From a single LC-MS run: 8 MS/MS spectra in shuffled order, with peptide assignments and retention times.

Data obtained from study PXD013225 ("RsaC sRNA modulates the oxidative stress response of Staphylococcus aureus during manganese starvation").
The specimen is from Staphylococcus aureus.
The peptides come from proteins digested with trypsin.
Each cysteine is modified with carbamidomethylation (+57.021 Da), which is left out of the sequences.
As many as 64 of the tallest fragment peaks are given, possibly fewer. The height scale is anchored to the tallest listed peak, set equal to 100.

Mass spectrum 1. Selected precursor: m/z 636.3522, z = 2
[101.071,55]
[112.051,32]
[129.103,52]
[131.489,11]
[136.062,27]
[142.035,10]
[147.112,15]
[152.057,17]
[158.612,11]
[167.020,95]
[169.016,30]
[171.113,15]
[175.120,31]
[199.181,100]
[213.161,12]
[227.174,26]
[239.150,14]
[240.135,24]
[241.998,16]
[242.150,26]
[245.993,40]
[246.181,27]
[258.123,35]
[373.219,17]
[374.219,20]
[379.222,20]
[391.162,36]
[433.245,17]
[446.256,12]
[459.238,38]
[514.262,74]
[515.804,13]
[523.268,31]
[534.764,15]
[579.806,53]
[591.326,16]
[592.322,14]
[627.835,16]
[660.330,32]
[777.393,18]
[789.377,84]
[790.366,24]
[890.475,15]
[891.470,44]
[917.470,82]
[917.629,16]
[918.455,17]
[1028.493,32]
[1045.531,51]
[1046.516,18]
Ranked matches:
- LLQKEENLER [very strong]
Fragment matches:
[101.071,55] Imm-Q
[112.051,32] n/a
[129.103,52] n/a
[131.489,11] n/a
[136.062,27] n/a
[142.035,10] n/a
[147.112,15] n/a
[152.057,17] n/a
[158.612,11] n/a
[167.020,95] n/a
[169.016,30] n/a
[171.113,15] n/a
[175.120,31] y1+
[199.181,100] a2+
[213.161,12] n/a
[227.174,26] b2+
[239.150,14] n/a
[240.135,24] n/a
[241.998,16] n/a
[242.150,26] int. LQ
[245.993,40] n/a
[246.181,27] n/a
[258.123,35] n/a
[373.219,17] n/a
[374.219,20] n/a
[379.222,20] n/a
[391.162,36] n/a
[433.245,17] n/a
[446.256,12] n/a
[459.238,38] y7++
[514.262,74] y4-NH3+
[515.804,13] n/a
[523.268,31] y8++
[534.764,15] n/a
[579.806,53] y9++
[591.326,16] n/a
[592.322,14] n/a
[627.835,16] prec-NH3++
[660.330,32] y5+
[777.393,18] n/a
[789.377,84] y6+
[790.366,24] n/a
[890.475,15] n/a
[891.470,44] n/a
[917.470,82] y7+
[917.629,16] n/a
[918.455,17] n/a
[1028.493,32] y8-NH3+
[1045.531,51] y8+
[1046.516,18] n/a
Recorded at 61.9 min

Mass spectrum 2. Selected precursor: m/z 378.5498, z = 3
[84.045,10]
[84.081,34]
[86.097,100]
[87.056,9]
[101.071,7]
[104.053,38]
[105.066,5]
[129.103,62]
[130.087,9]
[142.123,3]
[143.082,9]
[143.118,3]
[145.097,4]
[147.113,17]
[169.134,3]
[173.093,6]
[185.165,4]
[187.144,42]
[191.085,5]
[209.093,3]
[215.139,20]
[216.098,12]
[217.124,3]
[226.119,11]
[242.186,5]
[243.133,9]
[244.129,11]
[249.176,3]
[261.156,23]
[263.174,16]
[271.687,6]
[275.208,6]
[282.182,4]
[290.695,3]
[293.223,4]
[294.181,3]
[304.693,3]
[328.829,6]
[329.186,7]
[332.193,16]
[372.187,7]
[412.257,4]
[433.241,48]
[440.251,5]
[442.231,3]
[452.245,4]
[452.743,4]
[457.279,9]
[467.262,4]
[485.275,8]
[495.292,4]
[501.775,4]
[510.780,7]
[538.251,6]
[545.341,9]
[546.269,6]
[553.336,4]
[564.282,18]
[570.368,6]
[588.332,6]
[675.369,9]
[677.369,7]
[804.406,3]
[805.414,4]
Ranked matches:
- IKSQLMTANK [very strong]
Fragment matches:
[84.045,10] Imm-Q-NH3
[84.081,34] Imm-K-NH3
[86.097,100] Imm-L/I
[87.056,9] Imm-N
[101.071,7] Imm-Q
[104.053,38] Imm-M
[105.066,5] n/a
[129.103,62] y1-H2O+
[130.087,9] y1-NH3+
[142.123,3] n/a
[143.082,9] n/a
[143.118,3] n/a
[145.097,4] int. TA-CO
[147.113,17] y1+
[169.134,3] n/a
[173.093,6] int. TA
[185.165,4] n/a
[187.144,42] n/a
[191.085,5] n/a
[209.093,3] n/a
[215.139,20] n/a
[216.098,12] int. SQ
[217.124,3] y4++
[226.119,11] n/a
[242.186,5] b2+
[243.133,9] n/a
[244.129,11] y2-NH3+
[249.176,3] n/a
[261.156,23] y2+
[263.174,16] n/a
[271.687,6] n/a
[275.208,6] n/a
[282.182,4] n/a
[290.695,3] n/a
[293.223,4] n/a
[294.181,3] n/a
[304.693,3] n/a
[328.829,6] n/a
[329.186,7] n/a
[332.193,16] y3+
[372.187,7] n/a
[412.257,4] n/a
[433.241,48] y4+
[440.251,5] b4-NH3+
[442.231,3] n/a
[452.245,4] n/a
[452.743,4] n/a
[457.279,9] b4+
[467.262,4] n/a
[485.275,8] n/a
[495.292,4] n/a
[501.775,4] y9-H2O++
[510.780,7] y9++
[538.251,6] n/a
[545.341,9] n/a
[546.269,6] y5-H2O+
[553.336,4] b5-NH3+
[564.282,18] y5+
[570.368,6] n/a
[588.332,6] n/a
[675.369,9] n/a
[677.369,7] y6+
[804.406,3] n/a
[805.414,4] n/a
Recorded at 47.9 min

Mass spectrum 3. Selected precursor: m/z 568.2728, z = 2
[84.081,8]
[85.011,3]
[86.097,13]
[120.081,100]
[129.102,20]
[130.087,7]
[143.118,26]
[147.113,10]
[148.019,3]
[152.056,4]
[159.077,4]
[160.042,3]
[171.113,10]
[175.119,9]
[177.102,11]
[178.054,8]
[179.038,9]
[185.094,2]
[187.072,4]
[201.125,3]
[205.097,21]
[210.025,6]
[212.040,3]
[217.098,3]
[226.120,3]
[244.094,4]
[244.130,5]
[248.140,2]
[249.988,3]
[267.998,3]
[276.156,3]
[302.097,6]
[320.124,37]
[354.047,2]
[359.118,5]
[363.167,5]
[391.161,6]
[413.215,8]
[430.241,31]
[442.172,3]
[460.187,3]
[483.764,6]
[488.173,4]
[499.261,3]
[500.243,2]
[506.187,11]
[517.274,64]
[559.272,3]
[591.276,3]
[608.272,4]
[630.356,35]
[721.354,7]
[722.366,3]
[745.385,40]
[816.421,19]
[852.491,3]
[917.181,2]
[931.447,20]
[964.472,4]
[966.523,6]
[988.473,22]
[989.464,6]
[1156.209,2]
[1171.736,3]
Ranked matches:
- FGDADISPGTR [very strong]
Fragment matches:
[84.081,8] n/a
[85.011,3] n/a
[86.097,13] Imm-L/I
[120.081,100] Imm-F
[129.102,20] n/a
[130.087,7] n/a
[143.118,26] n/a
[147.113,10] n/a
[148.019,3] n/a
[152.056,4] n/a
[159.077,4] int. GT
[160.042,3] n/a
[171.113,10] n/a
[175.119,9] y1+
[177.102,11] a2+
[178.054,8] n/a
[179.038,9] n/a
[185.094,2] int. SP
[187.072,4] int. DA
[201.125,3] int. IS
[205.097,21] b2+
[210.025,6] n/a
[212.040,3] n/a
[217.098,3] n/a
[226.120,3] n/a
[244.094,4] int. GDA
[244.130,5] n/a
[248.140,2] n/a
[249.988,3] n/a
[267.998,3] n/a
[276.156,3] n/a
[302.097,6] int. DAD
[320.124,37] b3+
[354.047,2] n/a
[359.118,5] int. GDAD
[363.167,5] a4+
[391.161,6] b4+
[413.215,8] y4-NH3+
[430.241,31] y4+
[442.172,3] n/a
[460.187,3] n/a
[483.764,6] n/a
[488.173,4] b5-H2O+
[499.261,3] y5-H2O+
[500.243,2] y5-NH3+
[506.187,11] b5+
[517.274,64] y5+
[559.272,3] prec-H2O++
[591.276,3] n/a
[608.272,4] n/a
[630.356,35] y6+
[721.354,7] n/a
[722.366,3] n/a
[745.385,40] y7+
[816.421,19] y8+
[852.491,3] n/a
[917.181,2] n/a
[931.447,20] y9+
[964.472,4] n/a
[966.523,6] n/a
[988.473,22] y10+
[989.464,6] n/a
[1156.209,2] n/a
[1171.736,3] n/a
Recorded at 65.5 min

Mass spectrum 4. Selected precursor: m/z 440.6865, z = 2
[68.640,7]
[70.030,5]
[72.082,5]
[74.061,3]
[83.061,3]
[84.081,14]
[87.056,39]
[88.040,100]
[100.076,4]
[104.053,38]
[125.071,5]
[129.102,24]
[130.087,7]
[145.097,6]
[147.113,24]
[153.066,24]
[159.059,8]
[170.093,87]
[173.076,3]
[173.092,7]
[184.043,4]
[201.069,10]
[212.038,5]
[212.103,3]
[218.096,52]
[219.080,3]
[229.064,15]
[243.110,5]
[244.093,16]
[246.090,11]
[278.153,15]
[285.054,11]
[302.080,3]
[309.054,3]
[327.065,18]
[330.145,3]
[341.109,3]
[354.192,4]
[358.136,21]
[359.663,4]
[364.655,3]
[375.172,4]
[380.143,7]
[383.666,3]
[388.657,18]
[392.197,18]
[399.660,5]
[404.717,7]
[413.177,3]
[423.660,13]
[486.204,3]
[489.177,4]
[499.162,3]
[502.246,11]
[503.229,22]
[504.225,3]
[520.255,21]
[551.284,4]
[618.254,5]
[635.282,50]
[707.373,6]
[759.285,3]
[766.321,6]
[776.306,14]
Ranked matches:
- NMDQNMK [very strong]
Fragment matches:
[68.640,7] n/a
[70.030,5] n/a
[72.082,5] n/a
[74.061,3] n/a
[83.061,3] n/a
[84.081,14] Imm-K-NH3
[87.056,39] a1+
[88.040,100] Imm-D
[100.076,4] n/a
[104.053,38] Imm-M
[125.071,5] n/a
[129.102,24] y1-H2O+
[130.087,7] y1-NH3+
[145.097,6] n/a
[147.113,24] y1+
[153.066,24] n/a
[159.059,8] n/a
[170.093,87] n/a
[173.076,3] n/a
[173.092,7] n/a
[184.043,4] n/a
[201.069,10] n/a
[212.038,5] n/a
[212.103,3] n/a
[218.096,52] a2+
[219.080,3] n/a
[229.064,15] b2-NH3+
[243.110,5] n/a
[244.093,16] n/a
[246.090,11] b2+
[278.153,15] y2+
[285.054,11] n/a
[302.080,3] n/a
[309.054,3] n/a
[327.065,18] n/a
[330.145,3] n/a
[341.109,3] n/a
[354.192,4] n/a
[358.136,21] int. DQN
[359.663,4] n/a
[364.655,3] n/a
[375.172,4] y3-NH3+
[380.143,7] n/a
[383.666,3] y6++
[388.657,18] n/a
[392.197,18] y3+
[399.660,5] n/a
[404.717,7] n/a
[413.177,3] n/a
[423.660,13] n/a
[486.204,3] n/a
[489.177,4] b4+
[499.162,3] n/a
[502.246,11] y4-H2O+
[503.229,22] y4-NH3+
[504.225,3] n/a
[520.255,21] y4+
[551.284,4] n/a
[618.254,5] y5-NH3+
[635.282,50] y5+
[707.373,6] n/a
[759.285,3] n/a
[766.321,6] y6+
[776.306,14] n/a
Recorded at 22.8 min

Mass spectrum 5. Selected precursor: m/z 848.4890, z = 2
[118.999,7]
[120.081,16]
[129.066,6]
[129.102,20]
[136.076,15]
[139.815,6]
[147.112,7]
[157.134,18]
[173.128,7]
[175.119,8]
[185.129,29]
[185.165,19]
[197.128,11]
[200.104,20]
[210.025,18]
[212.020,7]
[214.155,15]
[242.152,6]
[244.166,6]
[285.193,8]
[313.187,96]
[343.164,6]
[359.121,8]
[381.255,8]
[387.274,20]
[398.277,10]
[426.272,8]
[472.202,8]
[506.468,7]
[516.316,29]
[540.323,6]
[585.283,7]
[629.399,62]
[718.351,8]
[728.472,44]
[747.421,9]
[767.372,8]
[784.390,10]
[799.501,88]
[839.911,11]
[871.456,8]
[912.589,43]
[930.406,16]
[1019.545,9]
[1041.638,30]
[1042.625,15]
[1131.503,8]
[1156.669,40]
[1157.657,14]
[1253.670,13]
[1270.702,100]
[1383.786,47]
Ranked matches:
- LAQINDEIAVIERVL [very strong]
Fragment matches:
[118.999,7] n/a
[120.081,16] n/a
[129.066,6] n/a
[129.102,20] n/a
[136.076,15] n/a
[139.815,6] n/a
[147.112,7] n/a
[157.134,18] a2+
[173.128,7] n/a
[175.119,8] n/a
[185.129,29] b2+
[185.165,19] n/a
[197.128,11] n/a
[200.104,20] int. AQ
[210.025,18] n/a
[212.020,7] n/a
[214.155,15] int. QI-CO
[242.152,6] int. QI
[244.166,6] n/a
[285.193,8] a3+
[313.187,96] b3+
[343.164,6] int. IND
[359.121,8] int. NDE
[381.255,8] n/a
[387.274,20] y3+
[398.277,10] a4+
[426.272,8] b4+
[472.202,8] int. INDE
[506.468,7] n/a
[516.316,29] y4+
[540.323,6] b5+
[585.283,7] n/a
[629.399,62] y5+
[718.351,8] n/a
[728.472,44] y6+
[747.421,9] y13-H2O++
[767.372,8] n/a
[784.390,10] b7+
[799.501,88] y7+
[839.911,11] n/a
[871.456,8] n/a
[912.589,43] y8+
[930.406,16] n/a
[1019.545,9] n/a
[1041.638,30] y9+
[1042.625,15] n/a
[1131.503,8] n/a
[1156.669,40] y10+
[1157.657,14] n/a
[1253.670,13] y11-NH3+
[1270.702,100] y11+
[1383.786,47] y12+
Recorded at 141.4 min

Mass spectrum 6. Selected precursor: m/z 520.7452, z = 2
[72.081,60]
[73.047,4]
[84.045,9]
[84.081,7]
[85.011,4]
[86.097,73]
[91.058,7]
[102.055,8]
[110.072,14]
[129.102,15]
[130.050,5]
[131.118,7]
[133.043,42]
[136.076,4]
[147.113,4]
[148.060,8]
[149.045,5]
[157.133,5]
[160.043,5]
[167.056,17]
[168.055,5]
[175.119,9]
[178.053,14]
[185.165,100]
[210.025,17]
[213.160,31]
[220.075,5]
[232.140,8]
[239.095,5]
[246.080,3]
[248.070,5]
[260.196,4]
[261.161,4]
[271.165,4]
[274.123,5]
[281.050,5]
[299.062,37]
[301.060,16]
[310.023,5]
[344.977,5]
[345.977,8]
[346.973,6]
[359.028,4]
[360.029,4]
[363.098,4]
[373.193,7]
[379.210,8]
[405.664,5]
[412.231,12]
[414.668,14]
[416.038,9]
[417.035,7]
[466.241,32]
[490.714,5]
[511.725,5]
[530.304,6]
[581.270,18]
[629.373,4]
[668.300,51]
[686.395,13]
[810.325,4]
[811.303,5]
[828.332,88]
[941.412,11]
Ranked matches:
- VLCSDSFGR [very strong]
Fragment matches:
[72.081,60] Imm-V
[73.047,4] n/a
[84.045,9] n/a
[84.081,7] n/a
[85.011,4] n/a
[86.097,73] Imm-L/I
[91.058,7] n/a
[102.055,8] n/a
[110.072,14] n/a
[129.102,15] n/a
[130.050,5] n/a
[131.118,7] n/a
[133.043,42] Imm-C(cam)
[136.076,4] n/a
[147.113,4] n/a
[148.060,8] n/a
[149.045,5] n/a
[157.133,5] n/a
[160.043,5] n/a
[167.056,17] n/a
[168.055,5] n/a
[175.119,9] y1+
[178.053,14] n/a
[185.165,100] a2+
[210.025,17] n/a
[213.160,31] b2+
[220.075,5] int. CS-CO
[232.140,8] y2+
[239.095,5] n/a
[246.080,3] n/a
[248.070,5] int. CS
[260.196,4] n/a
[261.161,4] n/a
[271.165,4] n/a
[274.123,5] int. LC
[281.050,5] n/a
[299.062,37] n/a
[301.060,16] n/a
[310.023,5] n/a
[344.977,5] n/a
[345.977,8] n/a
[346.973,6] n/a
[359.028,4] n/a
[360.029,4] n/a
[363.098,4] int. CSD
[373.193,7] b3+
[379.210,8] y3+
[405.664,5] y7-H2O++
[412.231,12] n/a
[414.668,14] y7++
[416.038,9] n/a
[417.035,7] n/a
[466.241,32] y4+
[490.714,5] n/a
[511.725,5] n/a
[530.304,6] n/a
[581.270,18] y5+
[629.373,4] n/a
[668.300,51] y6+
[686.395,13] n/a
[810.325,4] y7-H2O+
[811.303,5] y7-NH3+
[828.332,88] y7+
[941.412,11] y8+
Recorded at 62.9 min

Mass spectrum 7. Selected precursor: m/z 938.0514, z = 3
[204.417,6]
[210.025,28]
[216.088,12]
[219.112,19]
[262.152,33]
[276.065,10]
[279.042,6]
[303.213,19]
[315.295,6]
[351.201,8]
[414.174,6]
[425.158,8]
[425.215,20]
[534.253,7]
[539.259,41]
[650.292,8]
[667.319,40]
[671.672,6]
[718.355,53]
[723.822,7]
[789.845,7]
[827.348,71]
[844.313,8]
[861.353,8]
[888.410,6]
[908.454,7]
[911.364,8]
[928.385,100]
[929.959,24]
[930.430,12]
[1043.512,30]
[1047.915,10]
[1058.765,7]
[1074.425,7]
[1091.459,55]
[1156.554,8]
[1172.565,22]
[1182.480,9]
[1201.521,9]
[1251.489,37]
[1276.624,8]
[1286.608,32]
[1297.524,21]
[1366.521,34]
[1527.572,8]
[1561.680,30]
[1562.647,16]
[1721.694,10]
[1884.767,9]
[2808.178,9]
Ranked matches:
- FADDLRPLDENCDCYTCQNYSR [very strong]
Fragment matches:
[204.417,6] n/a
[210.025,28] n/a
[216.088,12] n/a
[219.112,19] b2+
[262.152,33] y2+
[276.065,10] int. CD
[279.042,6] n/a
[303.213,19] n/a
[315.295,6] n/a
[351.201,8] n/a
[414.174,6] y6++
[425.158,8] n/a
[425.215,20] y3+
[534.253,7] n/a
[539.259,41] y4+
[650.292,8] y5-NH3+
[667.319,40] y5+
[671.672,6] n/a
[718.355,53] b6+
[723.822,7] b12++
[789.845,7] n/a
[827.348,71] y6+
[844.313,8] n/a
[861.353,8] b14++
[888.410,6] n/a
[908.454,7] n/a
[911.364,8] y7-NH3+
[928.385,100] y7+
[929.959,24] n/a
[930.430,12] n/a
[1043.512,30] b9+
[1047.915,10] y16++
[1058.765,7] n/a
[1074.425,7] y8-NH3+
[1091.459,55] y8+
[1156.554,8] n/a
[1172.565,22] b10+
[1182.480,9] n/a
[1201.521,9] n/a
[1251.489,37] y9+
[1276.624,8] n/a
[1286.608,32] b11+
[1297.524,21] y20++
[1366.521,34] y10+
[1527.572,8] n/a
[1561.680,30] b13+
[1562.647,16] n/a
[1721.694,10] b14+
[1884.767,9] b15+
[2808.178,9] n/a
Recorded at 110.0 min

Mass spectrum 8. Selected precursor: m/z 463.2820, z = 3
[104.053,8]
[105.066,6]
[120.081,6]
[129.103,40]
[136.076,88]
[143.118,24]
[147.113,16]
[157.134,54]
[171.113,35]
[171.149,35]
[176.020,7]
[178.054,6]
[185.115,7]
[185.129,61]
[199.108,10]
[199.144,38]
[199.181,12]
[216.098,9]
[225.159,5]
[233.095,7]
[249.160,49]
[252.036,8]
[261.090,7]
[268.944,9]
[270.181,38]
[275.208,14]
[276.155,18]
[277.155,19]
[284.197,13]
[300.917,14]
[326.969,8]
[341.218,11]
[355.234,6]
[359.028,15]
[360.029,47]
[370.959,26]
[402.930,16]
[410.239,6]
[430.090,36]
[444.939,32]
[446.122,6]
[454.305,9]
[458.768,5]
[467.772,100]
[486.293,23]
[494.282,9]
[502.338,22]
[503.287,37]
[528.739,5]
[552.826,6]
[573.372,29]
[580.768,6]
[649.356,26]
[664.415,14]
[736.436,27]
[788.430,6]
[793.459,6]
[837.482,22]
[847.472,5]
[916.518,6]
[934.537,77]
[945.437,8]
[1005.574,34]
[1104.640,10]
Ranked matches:
- IAVVAPTYAGGLKK [very strong]
Fragment matches:
[104.053,8] n/a
[105.066,6] n/a
[120.081,6] n/a
[129.103,40] y1-H2O+
[136.076,88] Imm-Y
[143.118,24] int. AV-CO
[147.113,16] y1+
[157.134,54] a2+
[171.113,35] int. AV
[171.149,35] int. VV-CO
[176.020,7] n/a
[178.054,6] n/a
[185.115,7] n/a
[185.129,61] b2+
[199.108,10] int. PT
[199.144,38] int. VV
[199.181,12] n/a
[216.098,9] n/a
[225.159,5] n/a
[233.095,7] n/a
[249.160,49] n/a
[252.036,8] n/a
[261.090,7] n/a
[268.944,9] n/a
[270.181,38] int. AVV
[275.208,14] y2+
[276.155,18] n/a
[277.155,19] n/a
[284.197,13] b3+
[300.917,14] n/a
[326.969,8] n/a
[341.218,11] int. AVVA
[355.234,6] n/a
[359.028,15] n/a
[360.029,47] n/a
[370.959,26] n/a
[402.930,16] n/a
[410.239,6] y8-H2O++
[430.090,36] n/a
[444.939,32] n/a
[446.122,6] n/a
[454.305,9] b5+
[458.768,5] y9-H2O++
[467.772,100] y9++
[486.293,23] n/a
[494.282,9] y10-H2O++
[502.338,22] y5+
[503.287,37] y10++
[528.739,5] n/a
[552.826,6] y11++
[573.372,29] y6+
[580.768,6] n/a
[649.356,26] n/a
[664.415,14] n/a
[736.436,27] y7+
[788.430,6] n/a
[793.459,6] n/a
[837.482,22] y8+
[847.472,5] n/a
[916.518,6] y9-H2O+
[934.537,77] y9+
[945.437,8] n/a
[1005.574,34] y10+
[1104.640,10] y11+
Recorded at 83.2 min